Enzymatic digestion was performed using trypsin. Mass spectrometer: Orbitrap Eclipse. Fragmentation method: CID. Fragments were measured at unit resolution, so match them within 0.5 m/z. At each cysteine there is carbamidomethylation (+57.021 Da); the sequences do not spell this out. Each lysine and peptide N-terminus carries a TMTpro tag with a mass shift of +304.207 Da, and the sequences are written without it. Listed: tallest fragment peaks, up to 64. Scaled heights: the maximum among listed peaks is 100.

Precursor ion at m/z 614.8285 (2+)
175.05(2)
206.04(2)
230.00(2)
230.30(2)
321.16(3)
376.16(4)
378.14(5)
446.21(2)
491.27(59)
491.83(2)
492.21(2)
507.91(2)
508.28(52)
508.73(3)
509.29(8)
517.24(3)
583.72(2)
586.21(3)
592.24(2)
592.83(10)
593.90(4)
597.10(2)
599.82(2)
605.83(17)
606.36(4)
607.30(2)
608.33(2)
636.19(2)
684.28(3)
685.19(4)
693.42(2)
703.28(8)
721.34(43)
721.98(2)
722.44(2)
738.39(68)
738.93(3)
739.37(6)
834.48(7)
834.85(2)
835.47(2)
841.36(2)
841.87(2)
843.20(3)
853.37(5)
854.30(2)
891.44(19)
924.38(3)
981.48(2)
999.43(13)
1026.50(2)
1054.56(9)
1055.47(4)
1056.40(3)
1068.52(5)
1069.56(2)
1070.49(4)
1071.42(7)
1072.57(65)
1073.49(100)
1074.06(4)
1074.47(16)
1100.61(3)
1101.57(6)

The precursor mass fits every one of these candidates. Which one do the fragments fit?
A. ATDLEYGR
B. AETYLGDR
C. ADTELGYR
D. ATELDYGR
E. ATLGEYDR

(C)

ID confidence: 0.99
Identified fragments: 321.16 (y2-NH3); 376.16 (b1); 378.14 (y3-NH3); 491.27 (b2); 508.28 (y4); 592.24 (b3); 605.83 (p-H2O++); 703.28 (b4-H2O); 721.34 (b4); 738.39 (y6); 834.48 (b5); 853.37 (y7); 854.30 (y7 13C); 891.44 (b6); 1026.50 (a7); 1054.56 (b7); 1055.47 (b7 13C)